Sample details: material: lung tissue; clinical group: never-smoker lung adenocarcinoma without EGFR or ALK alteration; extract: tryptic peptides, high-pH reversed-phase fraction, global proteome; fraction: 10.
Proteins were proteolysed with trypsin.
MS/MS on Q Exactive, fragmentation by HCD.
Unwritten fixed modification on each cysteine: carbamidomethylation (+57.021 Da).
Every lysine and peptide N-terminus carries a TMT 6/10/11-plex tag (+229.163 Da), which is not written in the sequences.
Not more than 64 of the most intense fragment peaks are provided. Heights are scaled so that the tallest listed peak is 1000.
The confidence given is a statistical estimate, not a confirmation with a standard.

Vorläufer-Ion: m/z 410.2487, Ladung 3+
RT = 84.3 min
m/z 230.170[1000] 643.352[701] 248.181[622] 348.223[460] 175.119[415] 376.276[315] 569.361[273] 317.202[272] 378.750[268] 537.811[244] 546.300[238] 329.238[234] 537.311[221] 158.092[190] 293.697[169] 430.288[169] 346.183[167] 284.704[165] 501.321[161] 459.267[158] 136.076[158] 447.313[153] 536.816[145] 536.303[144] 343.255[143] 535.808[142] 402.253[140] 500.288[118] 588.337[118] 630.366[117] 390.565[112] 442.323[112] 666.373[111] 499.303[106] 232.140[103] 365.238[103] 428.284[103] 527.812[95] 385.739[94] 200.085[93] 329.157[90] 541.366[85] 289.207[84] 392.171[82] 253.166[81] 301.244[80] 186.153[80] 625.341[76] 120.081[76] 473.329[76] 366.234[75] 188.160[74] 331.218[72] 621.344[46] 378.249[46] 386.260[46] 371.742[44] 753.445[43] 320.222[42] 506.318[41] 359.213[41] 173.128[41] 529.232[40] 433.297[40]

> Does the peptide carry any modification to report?
No modifications to list.

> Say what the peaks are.
230.170	intact tag
643.352	y(6)
175.119	y(1)
569.361	b(3)-NH3
317.202	b(1)
546.300	y(5)
158.092	y(1)-NH3
293.697	b(3)++
430.288	b(2)
346.183	y(3)
459.267	y(4)
499.303	b(7)++
232.140	y(2)
527.812	b(8)++
385.739	b(5)++
329.157	y(3)-NH3
289.207	a(1)
625.341	y(6)-H2O
753.445	b(5)-NH3

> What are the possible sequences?
SLRPSLNGR, probability 99%

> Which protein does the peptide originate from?
Filamin A-interacting protein 1-like (FILIP1L, Q4L180), residues 780 to 788.

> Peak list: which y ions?
y1, y2, y3, y4, y5 and y6.